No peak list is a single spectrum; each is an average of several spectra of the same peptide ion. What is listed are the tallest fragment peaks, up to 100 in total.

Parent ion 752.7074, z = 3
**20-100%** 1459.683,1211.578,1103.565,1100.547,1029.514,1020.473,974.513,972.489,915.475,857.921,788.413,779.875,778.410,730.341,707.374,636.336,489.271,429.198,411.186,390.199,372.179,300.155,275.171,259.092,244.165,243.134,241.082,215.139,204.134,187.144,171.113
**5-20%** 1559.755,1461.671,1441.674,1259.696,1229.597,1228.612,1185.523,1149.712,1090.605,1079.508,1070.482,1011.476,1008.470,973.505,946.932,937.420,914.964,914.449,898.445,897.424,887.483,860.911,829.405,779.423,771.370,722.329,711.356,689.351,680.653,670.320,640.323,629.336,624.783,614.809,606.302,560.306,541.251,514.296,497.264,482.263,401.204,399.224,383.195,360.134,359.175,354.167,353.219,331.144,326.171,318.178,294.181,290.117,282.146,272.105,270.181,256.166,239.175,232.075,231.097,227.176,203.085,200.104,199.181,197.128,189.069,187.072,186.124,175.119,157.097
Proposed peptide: LEEIGVVC[+57.0215]QQAGGHAAFVDAGK
Confidence: 0.95
Other contenders: none
PTMs: carbamidomethylation on C8
Calculated mass: 2255.1005 Da
Intensity explained: 46%
Backbone bonds with an ion: 15 of 21
Protein match: Tryptophanase (tnaA, P0A853)
Species: Escherichia coli
Residues the ladder does not order: L1-E2, I4-G5, V6-Q9, G21-K22
Assigned peaks: {"y2-H2O": 186.124, "y2": 204.134, "a2": 215.139, "b2": 243.134, "internal-GVV": 256.166, "internal-IGV": 270.181, "y3": 275.171, "internal-EIG-H2O": 282.146, "internal-EIG": 300.155, "internal-AFV": 318.178, "b3-H2O": 354.167, "internal-VVC[+57.0215]": 359.175, "b3": 372.179, "y4": 390.199, "internal-EIGV": 399.224, "internal-EEIG": 429.198, "y5": 489.271, "y13++": 614.809, "y6": 636.336, "y14-NH3++": 670.320, "y7": 707.374, "y8": 778.410, "y8 M+1": 779.423, "y17++": 857.921, "y9-NH3": 898.445, "y9": 915.475, "y10": 972.489, "y10 M+1": 973.505, "b9-NH3": 1011.476, "y11": 1029.514, "y12": 1100.547, "y13-NH3": 1211.578, "y13": 1228.612, "y13 M+1": 1229.597, "b14-NH3": 1461.671}

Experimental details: Material from Escherichia coli was analysed. Fragmentation = HCD.